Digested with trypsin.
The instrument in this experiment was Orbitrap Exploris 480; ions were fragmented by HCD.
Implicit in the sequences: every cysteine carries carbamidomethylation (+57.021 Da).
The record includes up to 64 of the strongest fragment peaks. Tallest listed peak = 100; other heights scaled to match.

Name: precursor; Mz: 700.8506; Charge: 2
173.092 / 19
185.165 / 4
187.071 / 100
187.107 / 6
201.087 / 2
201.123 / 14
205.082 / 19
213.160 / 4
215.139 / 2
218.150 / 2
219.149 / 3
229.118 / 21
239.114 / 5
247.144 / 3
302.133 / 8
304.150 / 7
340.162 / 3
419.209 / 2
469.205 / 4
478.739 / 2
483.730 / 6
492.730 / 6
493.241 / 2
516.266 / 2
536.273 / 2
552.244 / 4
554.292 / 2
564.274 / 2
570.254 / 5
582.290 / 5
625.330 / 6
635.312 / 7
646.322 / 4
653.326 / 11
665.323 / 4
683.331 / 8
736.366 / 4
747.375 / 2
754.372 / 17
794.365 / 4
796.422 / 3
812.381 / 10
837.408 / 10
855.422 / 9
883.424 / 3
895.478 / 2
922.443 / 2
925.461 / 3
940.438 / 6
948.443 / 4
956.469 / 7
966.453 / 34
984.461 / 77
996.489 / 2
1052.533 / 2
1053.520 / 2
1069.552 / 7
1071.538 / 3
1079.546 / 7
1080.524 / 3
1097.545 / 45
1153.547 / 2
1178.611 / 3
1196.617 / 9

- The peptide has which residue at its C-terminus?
  Residue: glycine (G).

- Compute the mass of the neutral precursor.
  The m/z less the proton mass (1.00728), all multiplied by 2, is 1399.687 Da.

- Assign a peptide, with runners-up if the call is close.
  1. TAEITHTTEIVEG (0.99)

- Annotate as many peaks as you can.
  187.07 = y2-18; 984.46 = b9; 1097.55 = b10; 966.45 = b9-18; 229.12 = internal-VE; 173.09 = b2; 205.08 = y2; 754.37 = b7; 201.12 = internal-VE-28; 653.33 = b6; 837.41 = b8-18; 855.42 = b8; 1196.62 = b11; 302.13 = b3; 635.31 = b6-18; 304.15 = y3; 1069.55 = a10; 956.47 = a9; 492.73 = b9^2+; 625.33 = a6; 483.73 = b9-18^2+; 239.11 = internal-TH; 185.17 = internal-IV-28; 736.37 = b7-18; 469.21 = internal-HTTE; 213.16 = internal-IV; 340.16 = internal-THT; 1178.61 = b11-18; 201.09 = internal-AE; 419.21 = b8-18^2+; 215.14 = internal-IT; 516.27 = b5